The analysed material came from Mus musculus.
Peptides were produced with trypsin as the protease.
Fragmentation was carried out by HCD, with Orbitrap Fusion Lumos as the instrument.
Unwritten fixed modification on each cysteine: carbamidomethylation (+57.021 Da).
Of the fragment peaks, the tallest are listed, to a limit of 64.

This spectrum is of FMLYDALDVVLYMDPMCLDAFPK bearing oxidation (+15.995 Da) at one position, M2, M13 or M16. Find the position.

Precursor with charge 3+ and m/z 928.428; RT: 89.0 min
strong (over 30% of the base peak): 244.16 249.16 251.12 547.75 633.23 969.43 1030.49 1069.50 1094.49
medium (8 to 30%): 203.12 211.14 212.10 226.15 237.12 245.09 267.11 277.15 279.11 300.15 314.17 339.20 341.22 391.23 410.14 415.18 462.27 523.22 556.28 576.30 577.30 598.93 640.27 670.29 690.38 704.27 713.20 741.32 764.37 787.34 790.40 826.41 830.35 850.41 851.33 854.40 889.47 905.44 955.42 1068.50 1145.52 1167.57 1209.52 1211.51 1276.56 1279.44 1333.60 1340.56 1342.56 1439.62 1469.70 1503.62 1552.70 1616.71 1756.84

Answer: M16 (FMLYDALDVVLYMDPM[Oxidation]CLDAFPK). Modification at M16 explains y9++ at 547.75, y9 at 1094.49 and y10 at 1209.52; modification at M13 does not. Fits M16, not M2: y9++ at 547.75, b8 at 969.43 and y9 at 1094.49.

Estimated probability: 0.95
Labelled peaks: 244.16: y2, 391.23: y3, 462.27: y4, 577.30: y5, 690.38: y6, 850.41: y7, 1094.49: y9, 547.75: y9++, 1209.52: y10, 1340.56: y11, 1503.62: y12, 1616.71: y13, 279.11: b2, 670.29: b5, 741.32: b6, 854.40: b7, 969.43: b8, 1068.50: b9, 1167.57: b10, 226.15: y2-H2O, 1030.49: y9-CH4SO, 1145.52: y10-CH4SO, 1276.56: y11-CH4SO, 1439.62: y12-CH4SO, 1552.70: y13-CH4SO, 251.12: a2, 826.41: a7, 245.09: internal PM[Oxidation], 249.16: internal LY-CO, 277.15: internal LY, 300.15: internal DAL, 314.17: internal DVV, 410.14: internal YMD, 415.18: internal DALD, 523.22: internal MLYD, 633.23: internal PM[Oxidation]CLD, 704.27: internal PM[Oxidation]CLDA, 1069.50: b9 M+1